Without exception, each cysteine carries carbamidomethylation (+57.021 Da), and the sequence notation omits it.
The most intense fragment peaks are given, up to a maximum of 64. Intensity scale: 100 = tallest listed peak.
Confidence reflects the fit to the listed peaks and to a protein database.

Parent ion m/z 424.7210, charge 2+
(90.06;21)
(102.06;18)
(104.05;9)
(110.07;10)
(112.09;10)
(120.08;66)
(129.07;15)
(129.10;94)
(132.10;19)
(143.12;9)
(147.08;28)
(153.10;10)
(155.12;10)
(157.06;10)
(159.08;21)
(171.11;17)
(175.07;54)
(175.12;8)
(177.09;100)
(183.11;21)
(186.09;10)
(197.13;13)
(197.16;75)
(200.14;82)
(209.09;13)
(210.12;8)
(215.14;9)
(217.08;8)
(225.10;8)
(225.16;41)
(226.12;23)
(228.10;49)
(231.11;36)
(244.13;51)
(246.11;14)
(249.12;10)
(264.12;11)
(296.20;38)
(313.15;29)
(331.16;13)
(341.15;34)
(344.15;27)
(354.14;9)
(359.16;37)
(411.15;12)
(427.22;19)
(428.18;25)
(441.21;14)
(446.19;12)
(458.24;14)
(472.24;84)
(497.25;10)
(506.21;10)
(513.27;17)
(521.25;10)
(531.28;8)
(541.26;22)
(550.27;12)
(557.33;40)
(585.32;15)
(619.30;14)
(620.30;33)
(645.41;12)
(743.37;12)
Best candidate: KDDLISSA - 99%
Chemical formula: C35H61N9O15
Mass error: -1.5 ppm
Matched intensity: 31%
Species: Caenorhabditis elegans
Cleavage: one end was not made by the enzyme
Fragment assignments: 90.06 -> y1, 159.08 -> y2-H2O, 177.09 -> y2, 226.12 -> b2-H2O, 244.13 -> b2, 246.11 -> y3-H2O, 264.12 -> y3, 331.16 -> a3, 341.15 -> b3-H2O, 344.15 -> internal-DDL, 359.16 -> b3, 472.24 -> b4, 557.33 -> a5, 585.32 -> b5

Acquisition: The sample was obtained from Caenorhabditis elegans. Recorded for this sample: strain: syp-4::ha(ie29); gfp::cosa-1(meIs8); genotype: HA-tagged SYP-4, GFP-tagged COSA-1; material: meiotic nuclei from germline; time: young adult (48 hours after L1); medium: peptone-enriched nematode growth medium with E. coli OP50; treatment: bait: anti-HA antibody (SYP-4::HA); extract: anti-HA immunoprecipitation, in-gel digestion. Cleaved with chymotrypsin.